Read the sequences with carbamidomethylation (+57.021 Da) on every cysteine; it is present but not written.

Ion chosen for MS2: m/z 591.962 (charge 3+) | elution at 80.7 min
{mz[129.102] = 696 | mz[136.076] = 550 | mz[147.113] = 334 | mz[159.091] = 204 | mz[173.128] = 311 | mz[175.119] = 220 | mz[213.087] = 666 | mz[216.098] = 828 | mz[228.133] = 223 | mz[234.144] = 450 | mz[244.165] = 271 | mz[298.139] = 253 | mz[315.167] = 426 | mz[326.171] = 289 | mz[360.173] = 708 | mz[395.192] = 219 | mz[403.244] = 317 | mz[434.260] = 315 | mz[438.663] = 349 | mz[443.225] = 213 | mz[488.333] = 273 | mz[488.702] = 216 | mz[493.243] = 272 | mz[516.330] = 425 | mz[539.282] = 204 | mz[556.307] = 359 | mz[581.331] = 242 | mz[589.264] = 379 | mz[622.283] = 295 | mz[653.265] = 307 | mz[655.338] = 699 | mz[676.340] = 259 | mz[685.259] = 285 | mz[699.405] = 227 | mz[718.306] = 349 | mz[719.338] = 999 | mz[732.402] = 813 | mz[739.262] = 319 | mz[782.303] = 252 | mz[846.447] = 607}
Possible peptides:
1) TNVQLPDLSSPEAM[Oxidation]QK | 99%
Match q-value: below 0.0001 | Protein match: TOM20 (MEDL_34111, A0A8S3SK54) | Organism: Mytilus edulis | Measured neutral mass: 1772.864 Da | Order taken from the database: T1-N2, P6-S10, A13-Q15
Matched peaks: 147.11 -> y1+ +K, 493.24 -> y4+ +AM[Oxidation]Q, 622.28 -> y5+ +E, 719.34 -> y6+ +P, 360.17 -> y6++, 216.10 -> b2+ +TN, 315.17 -> b3+ +V, 443.23 -> b4+ +Q, 556.31 -> b5+ +L, 129.10 -> y1-H2O+, 655.34 -> y6-CH4SO+, 298.14 -> b3-NH3+, 539.28 -> b5-NH3+, 326.17 -> internal LPD

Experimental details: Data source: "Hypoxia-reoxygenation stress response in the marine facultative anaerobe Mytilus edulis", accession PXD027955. Sample source (organism): Mytilus edulis. Sample details: material: digestive gland mitochondria; extract: phosphoprotein enrichment; treatment: normoxic control. enzyme=trypsin. The mass spectrometer used for acquisition was Q Exactive.